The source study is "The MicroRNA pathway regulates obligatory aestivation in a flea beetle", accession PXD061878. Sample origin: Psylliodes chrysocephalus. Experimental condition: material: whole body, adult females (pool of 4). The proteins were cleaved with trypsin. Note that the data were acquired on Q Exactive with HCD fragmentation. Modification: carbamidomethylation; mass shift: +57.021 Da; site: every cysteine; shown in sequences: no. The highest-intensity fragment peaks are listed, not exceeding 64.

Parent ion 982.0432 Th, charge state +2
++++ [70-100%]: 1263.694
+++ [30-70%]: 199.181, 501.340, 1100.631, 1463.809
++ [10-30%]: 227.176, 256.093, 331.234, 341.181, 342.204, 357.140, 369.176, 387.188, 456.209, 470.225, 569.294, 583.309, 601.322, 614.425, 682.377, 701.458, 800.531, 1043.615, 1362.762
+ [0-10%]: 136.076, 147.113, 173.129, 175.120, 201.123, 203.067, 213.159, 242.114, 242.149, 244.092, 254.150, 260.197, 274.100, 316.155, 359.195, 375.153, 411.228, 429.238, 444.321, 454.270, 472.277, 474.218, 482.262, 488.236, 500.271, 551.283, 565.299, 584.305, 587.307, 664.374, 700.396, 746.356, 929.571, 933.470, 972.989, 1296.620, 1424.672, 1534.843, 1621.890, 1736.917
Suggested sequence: LIDSATVYGNEVSIGLALK 99%
PTMs: none; Error: +2.3 ppm; Share of listed intensity explained: 74%; Cleavages seen: 17 of 18; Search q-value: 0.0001; Protein's organism: Psylliodes chrysocephalus; Order not shown by the fragments: none
Ion assignments:
* 136.076 = imm. Y
* 147.113 = y1
* 173.129 = internal TV-CO
* 199.181 = a2
* 201.123 = internal TV
* 203.067 = internal DS
* 227.176 = b2
* 242.149 = internal GLA
* 244.092 = internal NE
* 260.197 = y2
* 331.234 = y3
* 342.204 = b3
* 359.195 = internal SATV
* 375.153 = internal DSAT
* 387.188 = internal IDSA
* 411.228 = b4-H2O
* 429.238 = b4
* 444.321 = y4
* 472.277 = a5
* 482.262 = b5-H2O
* 500.271 = b5
* 501.340 = y5
* 583.309 = b6-H2O
* 601.322 = b6
* 614.425 = y6
* 682.377 = b7-H2O
* 700.396 = b7
* 701.458 = y7
* 800.531 = y8
* 929.571 = y9
* 1043.615 = y10
* 1100.631 = y11
* 1263.694 = y12
* 1362.762 = y13
* 1463.809 = y14
* 1534.843 = y15
* 1621.890 = y16
* 1736.917 = y17